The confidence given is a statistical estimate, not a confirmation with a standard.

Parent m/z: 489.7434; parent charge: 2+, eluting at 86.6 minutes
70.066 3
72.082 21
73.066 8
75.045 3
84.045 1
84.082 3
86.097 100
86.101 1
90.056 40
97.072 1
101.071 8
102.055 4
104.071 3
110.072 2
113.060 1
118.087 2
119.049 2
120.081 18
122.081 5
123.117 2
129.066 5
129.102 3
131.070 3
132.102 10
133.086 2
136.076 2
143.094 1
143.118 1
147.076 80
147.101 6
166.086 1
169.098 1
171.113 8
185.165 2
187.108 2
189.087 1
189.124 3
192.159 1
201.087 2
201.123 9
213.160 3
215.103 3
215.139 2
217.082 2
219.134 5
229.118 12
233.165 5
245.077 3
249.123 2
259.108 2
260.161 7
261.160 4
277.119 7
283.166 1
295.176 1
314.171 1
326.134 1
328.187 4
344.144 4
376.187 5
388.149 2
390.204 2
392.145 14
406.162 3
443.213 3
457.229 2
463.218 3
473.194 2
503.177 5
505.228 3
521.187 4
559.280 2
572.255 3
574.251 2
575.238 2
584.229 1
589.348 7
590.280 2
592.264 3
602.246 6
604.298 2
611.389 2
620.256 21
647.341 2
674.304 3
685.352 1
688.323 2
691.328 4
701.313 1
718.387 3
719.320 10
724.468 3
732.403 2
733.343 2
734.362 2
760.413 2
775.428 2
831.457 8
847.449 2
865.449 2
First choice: VEFEDVLGA, 99%
Mods: none
Calculated mass: 977.4706 Da
Precursor mass error: +1.7 ppm
Explained intensity: 70%
Backbone bonds with an ion: 7 of 8
Protein match: Heterogeneous nuclear ribonucleoprotein L (HNRNPL, P14866)
Position in protein: 142-150
Protein's organism: Homo sapiens
Peak labels:
72.082	immonium V
84.045	immonium E-H2O
86.097	immonium L/I
90.056	y1+
102.055	immonium E
120.081	immonium F
129.066	y2-H2O+
143.118	LG-CO internal
147.076	y2+
171.113	LG internal
185.165	VL-CO internal
187.108	DV-CO internal
201.123	a2+
213.160	VL internal
215.103	DV internal
217.082	ED-CO internal
229.118	b2+
245.077	ED internal
249.123	EF-CO internal
259.108	EF-H2O internal
260.161	y3+
277.119	EF internal
326.134	EDV-H2O internal
328.187	DVL internal
344.144	EDV internal
376.187	b3+
388.149	EFE-H2O internal
392.145	FED internal
406.162	EFE internal
457.229	EDVL internal
505.228	b4+
521.187	EFED internal
592.264	a5+
602.246	b5-H2O+
620.256	b5+
691.328	a6+
701.313	b6-H2O+
719.320	b6+

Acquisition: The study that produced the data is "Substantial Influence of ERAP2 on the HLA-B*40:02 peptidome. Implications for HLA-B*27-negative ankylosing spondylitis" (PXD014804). The analysed material came from Homo sapiens. The sample: strain: HMy2.C1R transfected with HLA-B*40:02; material: B lymphoblastoid cells; extract: HLA class I-bound peptides (W6/32 immunoaffinity, acid elution). These are peptides measured without any protease digest. Tandem mass spectra were obtained on Q Exactive by means of HCD fragmentation.